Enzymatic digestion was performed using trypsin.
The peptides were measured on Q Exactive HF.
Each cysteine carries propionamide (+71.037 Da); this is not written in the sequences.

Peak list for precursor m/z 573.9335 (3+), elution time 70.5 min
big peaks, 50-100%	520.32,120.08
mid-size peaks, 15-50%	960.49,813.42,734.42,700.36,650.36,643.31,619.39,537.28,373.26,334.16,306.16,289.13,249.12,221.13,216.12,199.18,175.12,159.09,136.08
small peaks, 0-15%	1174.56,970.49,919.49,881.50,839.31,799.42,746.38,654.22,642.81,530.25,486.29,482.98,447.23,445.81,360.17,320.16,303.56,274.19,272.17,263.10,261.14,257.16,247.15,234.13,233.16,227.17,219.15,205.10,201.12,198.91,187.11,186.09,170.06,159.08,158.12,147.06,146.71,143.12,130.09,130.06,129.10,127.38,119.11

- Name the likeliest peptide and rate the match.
  1. NACGSGYDFDVFVVR	secure

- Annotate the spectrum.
  175.12 y1 +R, 274.19 y2 +V, 373.26 y3 +V, 520.32 y4 +F, 619.39 y5 +V, 734.42 y6 +D, 881.50 y7 +F, 186.09 b2 +NA, 839.31 b8, 257.16 y2-NH3, 643.31 y11-H2O++, 120.08 immonium F, 136.08 immonium Y
Likely co-fragmented peptide: WFYIGSAFR, 2+, precursor 573.79. Ions: 334.16 b2, 537.28 y5, 650.36 y6, 813.42 y7, 960.49 y8